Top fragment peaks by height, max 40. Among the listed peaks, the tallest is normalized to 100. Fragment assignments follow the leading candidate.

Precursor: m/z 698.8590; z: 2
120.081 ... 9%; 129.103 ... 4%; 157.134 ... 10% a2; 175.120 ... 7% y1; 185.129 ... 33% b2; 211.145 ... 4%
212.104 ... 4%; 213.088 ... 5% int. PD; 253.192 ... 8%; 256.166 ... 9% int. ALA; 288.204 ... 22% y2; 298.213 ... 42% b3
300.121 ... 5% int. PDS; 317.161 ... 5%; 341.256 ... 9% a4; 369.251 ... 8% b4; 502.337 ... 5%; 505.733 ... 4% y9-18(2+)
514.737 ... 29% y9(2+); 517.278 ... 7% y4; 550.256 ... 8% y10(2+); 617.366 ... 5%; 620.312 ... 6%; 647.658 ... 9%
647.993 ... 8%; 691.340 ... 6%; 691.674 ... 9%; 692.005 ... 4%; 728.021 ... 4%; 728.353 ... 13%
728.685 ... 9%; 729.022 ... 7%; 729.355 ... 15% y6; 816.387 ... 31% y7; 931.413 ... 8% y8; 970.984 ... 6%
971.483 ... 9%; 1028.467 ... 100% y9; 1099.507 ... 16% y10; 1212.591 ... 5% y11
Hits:
#1 LALAPDSPDNDLR - 0.99
Monoisotopic mass: 1395.6994 Da
Intensity explained: 73%
Protein match: Zinc finger FYVE domain-containing protein 9 (ZFYVE9, O95405)
Measured neutral mass: 1395.703 Da

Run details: Sample from Homo sapiens. Method used for fragmentation: HCD.